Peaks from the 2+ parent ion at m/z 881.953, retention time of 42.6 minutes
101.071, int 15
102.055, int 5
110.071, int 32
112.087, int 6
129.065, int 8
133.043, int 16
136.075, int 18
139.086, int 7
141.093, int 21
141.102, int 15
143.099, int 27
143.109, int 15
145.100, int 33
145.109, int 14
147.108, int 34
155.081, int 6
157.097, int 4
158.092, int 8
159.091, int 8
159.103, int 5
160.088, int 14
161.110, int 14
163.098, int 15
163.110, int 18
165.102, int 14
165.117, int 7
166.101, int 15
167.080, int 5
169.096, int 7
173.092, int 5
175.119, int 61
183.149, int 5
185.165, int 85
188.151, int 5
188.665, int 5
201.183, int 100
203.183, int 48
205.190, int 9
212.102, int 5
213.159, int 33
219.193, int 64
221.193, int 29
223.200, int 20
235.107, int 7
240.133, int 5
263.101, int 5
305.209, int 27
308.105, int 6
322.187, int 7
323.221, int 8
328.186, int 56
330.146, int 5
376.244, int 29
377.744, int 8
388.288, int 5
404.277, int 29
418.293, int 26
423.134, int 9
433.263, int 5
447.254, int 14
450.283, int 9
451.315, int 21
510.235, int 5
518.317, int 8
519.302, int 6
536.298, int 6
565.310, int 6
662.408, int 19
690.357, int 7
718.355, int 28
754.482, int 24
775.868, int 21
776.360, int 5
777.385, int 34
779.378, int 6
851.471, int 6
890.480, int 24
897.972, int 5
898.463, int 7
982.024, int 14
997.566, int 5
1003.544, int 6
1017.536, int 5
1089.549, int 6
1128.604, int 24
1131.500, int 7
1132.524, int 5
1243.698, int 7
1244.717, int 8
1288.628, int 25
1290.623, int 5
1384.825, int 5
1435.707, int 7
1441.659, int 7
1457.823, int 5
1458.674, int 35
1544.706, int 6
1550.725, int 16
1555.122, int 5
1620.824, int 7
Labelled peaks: 101.071 Imm-Q, 112.087 Imm-R-NH3, 133.043 Imm-C(cam), 158.092 y(1)-NH3, 175.119 y(1), 185.165 a(2), 213.159 b(2), 305.209 cleaved tag, 328.186 b(3), 718.355 y(8)++, 754.482 y(3), 775.868 y(9)++, 997.566 y(5), 1128.604 y(6), 1288.628 y(7), 1435.707 y(8), 1550.725 y(9)
ID: IVDFC(cam)MQDFK(itraq8)R - very high
Calculated monoisotopic mass: 1761.8849 Da
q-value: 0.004
Precursor neutral mass: 1761.891 Da
Residues the ladder does not order: I1-V2, Q7-D8, F9-K10

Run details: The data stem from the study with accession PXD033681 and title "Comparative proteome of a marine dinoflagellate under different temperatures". Organism of origin: Prorocentrum donghaiense. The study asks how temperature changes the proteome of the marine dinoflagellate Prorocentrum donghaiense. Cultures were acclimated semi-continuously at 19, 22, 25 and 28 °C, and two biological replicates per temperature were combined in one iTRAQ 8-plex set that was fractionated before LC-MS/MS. The sample: material: cells; medium: K medium in filtered seawater (30 psu); itraq mix: 19, 22, 25 and 28 °C, two biological replicates each. Enzyme: trypsin. Instrument: Q Exactive (fragmentation by HCD).